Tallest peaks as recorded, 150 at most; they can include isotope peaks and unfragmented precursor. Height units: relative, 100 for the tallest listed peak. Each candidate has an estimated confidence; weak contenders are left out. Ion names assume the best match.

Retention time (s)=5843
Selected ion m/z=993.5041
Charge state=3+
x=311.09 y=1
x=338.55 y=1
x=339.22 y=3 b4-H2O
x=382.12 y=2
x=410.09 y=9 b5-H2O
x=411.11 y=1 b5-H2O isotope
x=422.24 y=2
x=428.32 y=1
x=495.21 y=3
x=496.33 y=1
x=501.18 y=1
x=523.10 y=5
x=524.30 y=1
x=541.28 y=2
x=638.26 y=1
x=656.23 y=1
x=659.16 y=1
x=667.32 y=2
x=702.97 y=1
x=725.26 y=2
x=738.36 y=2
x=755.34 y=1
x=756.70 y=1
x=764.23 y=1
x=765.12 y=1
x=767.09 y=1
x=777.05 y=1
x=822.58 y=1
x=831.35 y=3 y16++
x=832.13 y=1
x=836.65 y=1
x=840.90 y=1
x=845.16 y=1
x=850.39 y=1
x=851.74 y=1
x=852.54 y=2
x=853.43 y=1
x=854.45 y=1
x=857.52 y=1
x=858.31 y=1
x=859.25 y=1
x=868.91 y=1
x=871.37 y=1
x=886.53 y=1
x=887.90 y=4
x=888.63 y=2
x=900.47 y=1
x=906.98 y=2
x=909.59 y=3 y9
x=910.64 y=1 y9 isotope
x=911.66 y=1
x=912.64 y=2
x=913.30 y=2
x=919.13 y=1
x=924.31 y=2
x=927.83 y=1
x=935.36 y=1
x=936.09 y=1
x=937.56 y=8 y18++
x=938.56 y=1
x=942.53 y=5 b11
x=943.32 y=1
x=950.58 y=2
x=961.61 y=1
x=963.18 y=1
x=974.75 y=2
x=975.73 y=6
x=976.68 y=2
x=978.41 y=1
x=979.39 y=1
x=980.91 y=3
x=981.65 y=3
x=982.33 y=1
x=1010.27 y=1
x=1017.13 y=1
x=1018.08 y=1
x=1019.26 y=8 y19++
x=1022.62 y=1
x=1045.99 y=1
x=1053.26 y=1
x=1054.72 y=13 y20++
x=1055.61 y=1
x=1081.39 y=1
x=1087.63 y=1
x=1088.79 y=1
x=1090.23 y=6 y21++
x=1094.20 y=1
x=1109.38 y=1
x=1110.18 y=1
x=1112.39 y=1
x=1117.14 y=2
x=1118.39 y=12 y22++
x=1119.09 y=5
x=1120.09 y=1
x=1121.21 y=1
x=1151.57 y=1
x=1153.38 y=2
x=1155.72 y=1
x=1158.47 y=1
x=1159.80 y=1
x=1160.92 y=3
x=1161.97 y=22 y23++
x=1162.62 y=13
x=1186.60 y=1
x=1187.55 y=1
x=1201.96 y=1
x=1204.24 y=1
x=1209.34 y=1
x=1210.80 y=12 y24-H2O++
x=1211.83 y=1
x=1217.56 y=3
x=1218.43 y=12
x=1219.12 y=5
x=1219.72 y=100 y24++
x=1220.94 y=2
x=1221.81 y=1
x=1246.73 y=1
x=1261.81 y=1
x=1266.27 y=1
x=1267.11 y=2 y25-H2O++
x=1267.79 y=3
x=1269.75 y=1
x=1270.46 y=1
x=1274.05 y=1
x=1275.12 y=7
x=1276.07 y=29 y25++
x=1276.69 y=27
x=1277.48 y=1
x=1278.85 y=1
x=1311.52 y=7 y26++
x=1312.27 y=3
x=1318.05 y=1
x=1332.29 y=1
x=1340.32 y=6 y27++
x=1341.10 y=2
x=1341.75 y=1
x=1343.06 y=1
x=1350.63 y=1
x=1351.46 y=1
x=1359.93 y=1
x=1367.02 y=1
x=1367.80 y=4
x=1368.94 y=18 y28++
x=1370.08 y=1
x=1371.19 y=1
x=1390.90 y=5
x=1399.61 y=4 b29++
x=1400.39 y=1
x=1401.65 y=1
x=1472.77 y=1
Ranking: {"ELGGAIDSGAAYVLEQASSHIGNSTQAAVR(+6)": "confident"}
Modifications: a heavy SILAC label on R30
Formula: C119[13C]6H202N38O46
Cleavages seen: 14 of 29
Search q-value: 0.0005
Protein's organism: Mus musculus
Neutral mass: 2977.490 Da

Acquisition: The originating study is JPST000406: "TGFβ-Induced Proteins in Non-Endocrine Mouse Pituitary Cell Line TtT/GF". In terms of species, the sample is from Mus musculus. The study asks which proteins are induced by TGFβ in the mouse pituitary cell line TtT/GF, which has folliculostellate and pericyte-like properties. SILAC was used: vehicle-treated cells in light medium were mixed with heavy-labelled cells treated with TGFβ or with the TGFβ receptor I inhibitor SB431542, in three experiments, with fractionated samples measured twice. Experimental condition: strain: TtT/GF; material: cultured cells; silac mix: vehicle (light) and SB431542 TGFβ receptor I inhibitor (heavy); fraction: fraction 4. Proteins were proteolysed with trypsin. Analysis was carried out on LTQ Orbitrap. Fragments were measured at unit resolution, so match them within 0.5 m/z.